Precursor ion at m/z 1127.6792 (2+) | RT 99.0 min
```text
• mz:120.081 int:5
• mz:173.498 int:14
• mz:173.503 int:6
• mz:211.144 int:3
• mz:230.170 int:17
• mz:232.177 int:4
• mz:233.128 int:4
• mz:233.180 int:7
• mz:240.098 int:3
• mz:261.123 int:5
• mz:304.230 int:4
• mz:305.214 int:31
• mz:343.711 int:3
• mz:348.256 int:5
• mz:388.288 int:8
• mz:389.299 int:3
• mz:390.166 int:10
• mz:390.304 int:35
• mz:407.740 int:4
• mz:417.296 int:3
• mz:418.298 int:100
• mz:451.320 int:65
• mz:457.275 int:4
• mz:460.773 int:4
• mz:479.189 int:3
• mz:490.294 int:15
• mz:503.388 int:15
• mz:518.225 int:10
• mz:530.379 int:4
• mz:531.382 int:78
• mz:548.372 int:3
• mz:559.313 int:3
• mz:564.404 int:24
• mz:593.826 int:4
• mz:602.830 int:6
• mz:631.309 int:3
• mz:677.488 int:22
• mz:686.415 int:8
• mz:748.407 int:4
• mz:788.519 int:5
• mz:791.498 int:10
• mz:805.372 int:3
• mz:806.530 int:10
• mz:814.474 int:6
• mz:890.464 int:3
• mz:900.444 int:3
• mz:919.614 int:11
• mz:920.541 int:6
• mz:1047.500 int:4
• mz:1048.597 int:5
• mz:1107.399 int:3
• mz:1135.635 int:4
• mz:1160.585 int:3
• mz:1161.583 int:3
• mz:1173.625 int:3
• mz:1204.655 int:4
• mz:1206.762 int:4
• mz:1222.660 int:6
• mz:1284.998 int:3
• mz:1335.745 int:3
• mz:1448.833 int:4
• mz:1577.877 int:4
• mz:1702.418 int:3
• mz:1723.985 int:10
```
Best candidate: (tmtpro)-LLPYEQSSLLELIK(tmtpro) (confidence 0.99)
Monoisotopic mass: 2253.3481 Da | Precursor mass error: -1.9 ppm | Intensity explained: 73% | Backbone bonds with an ion: 12 of 13 | Order not shown by the fragments: P3-Y4
Assignments:
- y1 +K(tmtpro), 451.320
- y2 +I, 564.404
- y3 +L, 677.488
- y4 +E, 806.530
- y5 +L, 919.614
- y8 +SSL, 1206.762
- y12, 1723.985
- b1 +(tmtpro)-L, 418.298
- b2 +L, 531.382
- b4 +PY, 791.498
- b5 +E, 920.541
- b6 +Q, 1048.597
- b7 +S, 1135.635
- b8 +S, 1222.660
- b9 +L, 1335.745
- b10 +L, 1448.833
- b11 +E, 1577.877
- y4-H2O, 788.519
- b8-H2O, 1204.655
- a1, 390.304
- a2, 503.388
- LP internal, 211.144
- PY-CO internal, 233.128
- PY internal, 261.123
- PYE internal, 390.166
- PYEQ internal, 518.225
- intact tag, 305.214

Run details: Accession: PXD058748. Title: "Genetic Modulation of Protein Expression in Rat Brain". The sample was obtained from Rattus norvegicus. Conditions of this sample: material: whole brain. Protein cleavage by trypsin. Fragmentation: HCD; instrument: Orbitrap Fusion.